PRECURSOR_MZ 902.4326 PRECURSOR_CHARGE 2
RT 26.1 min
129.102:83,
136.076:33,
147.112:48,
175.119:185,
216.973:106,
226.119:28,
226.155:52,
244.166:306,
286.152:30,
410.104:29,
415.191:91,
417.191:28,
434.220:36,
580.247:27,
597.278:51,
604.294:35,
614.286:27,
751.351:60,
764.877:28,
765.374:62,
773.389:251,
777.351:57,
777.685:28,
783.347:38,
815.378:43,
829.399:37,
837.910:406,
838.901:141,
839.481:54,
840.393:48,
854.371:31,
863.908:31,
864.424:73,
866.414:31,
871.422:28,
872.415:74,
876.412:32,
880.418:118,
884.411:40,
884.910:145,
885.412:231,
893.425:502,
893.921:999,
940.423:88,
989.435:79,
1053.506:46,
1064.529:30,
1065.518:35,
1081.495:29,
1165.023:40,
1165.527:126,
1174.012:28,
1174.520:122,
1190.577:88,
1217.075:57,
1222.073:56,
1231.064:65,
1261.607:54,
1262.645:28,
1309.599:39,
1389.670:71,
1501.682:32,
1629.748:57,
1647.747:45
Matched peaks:
* 175.119 = y1 +R
* 434.220 = y3 +MQ
* 597.278 = y4 +Y
* 940.423 = y7 +TNQ
* 1053.506 = y8 +L
* 1190.577 = y9 +H
* 1261.607 = y10 +A
* 1389.670 = y11 +Q
* 773.389 = y12++ +R
* 837.910 = y13++ +E
* 415.191 = b3 +EER
* 614.286 = b5 +QA
* 751.351 = b6 +H
* 864.424 = b7 +L
* 604.294 = b10++ +TNQ
* 1501.682 = b12 +YM
* 1629.748 = b13 +Q
* 815.378 = b13++
* 286.152 = y2-NH3
* 417.191 = y3-NH3
* 580.247 = y4-NH3
* 764.877 = y12-NH3++
* 829.399 = y13-NH3++
* 893.425 = prec-H2O++
* 893.921 = prec-NH3++
* 136.076 = imm(Y)
Putative peptide: EERQAHLTNQYMQR, probability 99%
Monoisotopic mass: 1802.8482 Da
Mass error: +1.3 ppm
Backbone bonds with an ion: 11 of 13
From protein: Polyadenylate-binding protein 1 (Pabpc1, P29341)
Residues: 372-385
Organism: Mus musculus
Order taken from the database: T8-Q10

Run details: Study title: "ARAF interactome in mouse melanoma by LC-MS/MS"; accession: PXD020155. The sample was obtained from Mus musculus. Sample conditions: strain: NRAS-mutated mouse melanoma cells; material: cultured melanoma cells; medium: HAM F-12 with 10% fetal bovine serum; extract: anti-ARAF immunoprecipitation, on-bead tryptic digest. Cleaved with trypsin. Recorded with HCD fragmentation (instrument: Q Exactive HF-X).